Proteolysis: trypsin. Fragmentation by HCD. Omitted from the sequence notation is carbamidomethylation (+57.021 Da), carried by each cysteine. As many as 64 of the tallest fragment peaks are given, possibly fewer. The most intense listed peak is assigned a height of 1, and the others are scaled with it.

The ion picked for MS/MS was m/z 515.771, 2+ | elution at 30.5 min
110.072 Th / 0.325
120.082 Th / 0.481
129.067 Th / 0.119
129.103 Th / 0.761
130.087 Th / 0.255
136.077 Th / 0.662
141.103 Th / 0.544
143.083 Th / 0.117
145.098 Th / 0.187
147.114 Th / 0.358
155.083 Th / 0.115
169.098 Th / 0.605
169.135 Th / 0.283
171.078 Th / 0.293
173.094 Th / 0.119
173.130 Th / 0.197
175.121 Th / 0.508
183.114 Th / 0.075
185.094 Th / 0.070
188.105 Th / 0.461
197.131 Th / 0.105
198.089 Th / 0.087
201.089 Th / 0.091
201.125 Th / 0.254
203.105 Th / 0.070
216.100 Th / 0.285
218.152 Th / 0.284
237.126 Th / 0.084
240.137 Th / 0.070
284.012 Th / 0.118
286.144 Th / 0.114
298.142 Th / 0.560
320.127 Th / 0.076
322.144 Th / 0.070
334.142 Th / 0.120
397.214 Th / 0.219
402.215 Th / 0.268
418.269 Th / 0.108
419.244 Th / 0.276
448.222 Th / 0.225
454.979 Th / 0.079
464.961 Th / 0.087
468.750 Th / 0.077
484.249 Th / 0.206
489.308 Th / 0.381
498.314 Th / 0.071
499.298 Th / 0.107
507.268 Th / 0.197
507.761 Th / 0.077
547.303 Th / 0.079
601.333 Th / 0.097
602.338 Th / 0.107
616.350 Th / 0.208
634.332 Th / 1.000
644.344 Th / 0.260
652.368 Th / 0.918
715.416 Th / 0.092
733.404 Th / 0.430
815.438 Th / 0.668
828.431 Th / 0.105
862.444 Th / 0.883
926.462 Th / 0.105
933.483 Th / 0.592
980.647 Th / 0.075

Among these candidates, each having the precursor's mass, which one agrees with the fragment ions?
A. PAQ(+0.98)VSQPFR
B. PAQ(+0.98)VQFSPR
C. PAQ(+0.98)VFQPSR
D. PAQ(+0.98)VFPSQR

Candidate A.

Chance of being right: 99%
Annotated peaks:
- imm(F), 120.082
- a2, 141.103
- b2, 169.098
- y1, 175.121
- b3, 298.142
- b4, 397.214
- y3-NH3, 402.215
- y3, 419.244
- b5, 484.249
- y4, 547.303
- y5, 634.332
- y6, 733.404
- y7, 862.444
- y8, 933.483